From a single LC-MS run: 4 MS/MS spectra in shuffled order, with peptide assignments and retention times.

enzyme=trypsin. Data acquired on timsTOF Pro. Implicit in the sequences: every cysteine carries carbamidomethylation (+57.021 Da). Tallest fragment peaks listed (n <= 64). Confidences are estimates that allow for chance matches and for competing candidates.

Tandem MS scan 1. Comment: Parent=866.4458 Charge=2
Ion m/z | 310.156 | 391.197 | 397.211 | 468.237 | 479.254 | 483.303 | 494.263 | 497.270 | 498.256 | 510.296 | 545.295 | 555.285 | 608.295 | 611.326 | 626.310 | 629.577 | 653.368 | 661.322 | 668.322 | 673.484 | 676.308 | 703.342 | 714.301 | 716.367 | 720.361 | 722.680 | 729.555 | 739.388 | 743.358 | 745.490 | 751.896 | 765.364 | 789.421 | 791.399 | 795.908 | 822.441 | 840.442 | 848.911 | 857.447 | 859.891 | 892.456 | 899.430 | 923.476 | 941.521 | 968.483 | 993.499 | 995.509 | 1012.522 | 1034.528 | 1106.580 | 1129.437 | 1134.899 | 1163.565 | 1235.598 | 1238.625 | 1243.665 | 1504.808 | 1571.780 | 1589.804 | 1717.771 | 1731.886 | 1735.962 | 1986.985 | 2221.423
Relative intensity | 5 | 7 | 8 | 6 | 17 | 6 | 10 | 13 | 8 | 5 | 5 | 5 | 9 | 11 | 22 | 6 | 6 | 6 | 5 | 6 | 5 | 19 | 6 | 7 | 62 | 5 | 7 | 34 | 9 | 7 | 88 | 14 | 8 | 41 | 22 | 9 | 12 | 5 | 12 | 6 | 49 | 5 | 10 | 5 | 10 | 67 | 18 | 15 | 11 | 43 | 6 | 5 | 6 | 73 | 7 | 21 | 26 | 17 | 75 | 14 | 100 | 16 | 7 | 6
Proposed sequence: AASPGIELTTAPEGYVR, 0.99
Annotated peaks: b6-H2O+ = 479.254 | y4+ = 494.263 | b6+ = 497.270 | b7-H2O+ = 608.295 | b7+ = 626.310 | y6-NH3+ = 703.342 | y6+ = 720.361 | b8+ = 739.388 | y14++ = 751.896 | y7+ = 791.399 | b9-H2O+ = 822.441 | b9+ = 840.442 | precursor-H2O++ = 857.447 | y8+ = 892.456 | b10-H2O+ = 923.476 | y9+ = 993.499 | b11+ = 1012.522 | y10+ = 1106.580 | y11+ = 1235.598 | b13+ = 1238.625 | y15-H2O+ = 1571.780 | y15+ = 1589.804 | precursor+ = 1731.886
Retention time: 58.3 min

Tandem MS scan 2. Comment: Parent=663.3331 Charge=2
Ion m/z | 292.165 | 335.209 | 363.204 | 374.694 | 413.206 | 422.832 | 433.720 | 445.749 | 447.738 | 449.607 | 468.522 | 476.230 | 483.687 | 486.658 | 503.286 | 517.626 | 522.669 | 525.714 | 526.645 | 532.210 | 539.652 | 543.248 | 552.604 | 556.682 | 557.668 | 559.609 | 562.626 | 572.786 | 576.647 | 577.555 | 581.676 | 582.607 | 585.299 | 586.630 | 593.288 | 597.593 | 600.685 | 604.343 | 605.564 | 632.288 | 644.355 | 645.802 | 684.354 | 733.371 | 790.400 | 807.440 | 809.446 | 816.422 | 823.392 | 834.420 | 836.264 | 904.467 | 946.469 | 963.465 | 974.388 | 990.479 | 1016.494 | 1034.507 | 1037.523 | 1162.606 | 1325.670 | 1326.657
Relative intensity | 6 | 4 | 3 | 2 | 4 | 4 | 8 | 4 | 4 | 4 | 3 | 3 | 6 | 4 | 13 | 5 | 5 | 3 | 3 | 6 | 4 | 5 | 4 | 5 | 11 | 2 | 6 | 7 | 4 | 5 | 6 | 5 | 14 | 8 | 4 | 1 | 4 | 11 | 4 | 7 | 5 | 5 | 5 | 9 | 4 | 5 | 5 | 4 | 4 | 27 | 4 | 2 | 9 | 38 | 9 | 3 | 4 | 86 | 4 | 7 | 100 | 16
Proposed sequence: YKAETETVQTR, 0.99
Annotated peaks: b2+ = 292.165 | a3+ = 335.209 | b3+ = 363.204 | y4+ = 503.286 | b5+ = 593.288 | y5+ = 604.343 | y6+ = 733.371 | y7-H2O+ = 816.422 | b7+ = 823.392 | y7+ = 834.420 | y8+ = 963.465 | y9-H2O+ = 1016.494 | y9+ = 1034.507 | y10+ = 1162.606 | precursor+ = 1325.670
Retention time: 9.4 min

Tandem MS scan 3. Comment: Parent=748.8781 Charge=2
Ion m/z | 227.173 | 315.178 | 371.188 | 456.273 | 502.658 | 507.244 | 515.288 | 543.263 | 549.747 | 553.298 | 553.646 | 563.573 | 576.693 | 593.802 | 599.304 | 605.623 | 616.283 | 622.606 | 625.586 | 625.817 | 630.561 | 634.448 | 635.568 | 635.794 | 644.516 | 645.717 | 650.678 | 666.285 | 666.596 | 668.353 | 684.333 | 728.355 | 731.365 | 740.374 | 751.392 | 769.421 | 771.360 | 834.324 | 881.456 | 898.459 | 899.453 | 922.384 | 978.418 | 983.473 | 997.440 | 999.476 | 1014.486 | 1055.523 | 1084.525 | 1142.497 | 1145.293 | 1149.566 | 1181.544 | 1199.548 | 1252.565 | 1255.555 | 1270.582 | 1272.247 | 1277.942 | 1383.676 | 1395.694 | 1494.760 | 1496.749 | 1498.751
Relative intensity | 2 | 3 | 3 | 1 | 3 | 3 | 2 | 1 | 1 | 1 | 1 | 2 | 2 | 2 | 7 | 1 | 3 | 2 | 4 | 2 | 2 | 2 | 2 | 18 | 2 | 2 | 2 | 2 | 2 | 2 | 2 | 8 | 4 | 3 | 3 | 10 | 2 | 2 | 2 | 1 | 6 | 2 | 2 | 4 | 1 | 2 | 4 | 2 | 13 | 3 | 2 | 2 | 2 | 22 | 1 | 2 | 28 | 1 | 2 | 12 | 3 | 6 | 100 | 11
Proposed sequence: LIADADETYRTTK, 0.99
Annotated peaks: b2+ = 227.173 | int. IADA = 371.188 | y8++ = 507.244 | b6+ = 599.304 | y11++ = 635.794 | b7+ = 728.355 | precursor-NH3++ = 740.374 | y6+ = 769.421 | y7+ = 898.459 | y9+ = 1084.525 | y10-H2O+ = 1181.544 | y10+ = 1199.548 | y11-H2O+ = 1252.565 | y11+ = 1270.582 | y12+ = 1383.676 | precursor+ = 1496.749
Retention time: 25.0 min

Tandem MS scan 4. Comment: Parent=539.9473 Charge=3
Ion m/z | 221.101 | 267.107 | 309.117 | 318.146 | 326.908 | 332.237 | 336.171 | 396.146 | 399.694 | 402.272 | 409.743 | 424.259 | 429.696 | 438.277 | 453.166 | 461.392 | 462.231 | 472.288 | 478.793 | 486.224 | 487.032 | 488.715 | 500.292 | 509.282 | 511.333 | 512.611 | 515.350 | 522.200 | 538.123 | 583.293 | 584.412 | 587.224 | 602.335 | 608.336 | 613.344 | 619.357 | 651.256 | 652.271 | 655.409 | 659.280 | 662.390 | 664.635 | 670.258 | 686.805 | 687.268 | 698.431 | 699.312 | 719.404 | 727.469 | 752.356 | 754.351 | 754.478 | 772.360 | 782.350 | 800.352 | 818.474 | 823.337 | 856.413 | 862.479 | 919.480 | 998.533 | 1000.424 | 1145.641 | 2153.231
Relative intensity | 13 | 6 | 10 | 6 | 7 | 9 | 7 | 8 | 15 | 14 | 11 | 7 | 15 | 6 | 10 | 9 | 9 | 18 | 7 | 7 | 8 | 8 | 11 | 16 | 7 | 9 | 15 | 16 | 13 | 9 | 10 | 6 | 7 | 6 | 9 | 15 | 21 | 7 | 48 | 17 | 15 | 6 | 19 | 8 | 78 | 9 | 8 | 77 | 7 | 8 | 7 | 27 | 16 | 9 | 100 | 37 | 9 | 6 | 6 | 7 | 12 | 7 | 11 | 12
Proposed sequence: EHEGSFLVGM[+15.9949]LAALK, 0.99
Annotated peaks: b2+ = 267.107 | int. GM[+15.9949]L = 318.146 | b3+ = 396.146 | y4+ = 402.272 | y8++ = 409.743 | b4+ = 453.166 | y5+ = 515.350 | b5-H2O+ = 522.200 | y7-CH4SO+ = 655.409 | y6+ = 662.390 | b6+ = 687.268 | y7+ = 719.404 | y8-CH4SO+ = 754.478 | a7+ = 772.360 | b7-H2O+ = 782.350 | b7+ = 800.352 | y8+ = 818.474
Retention time: 65.8 min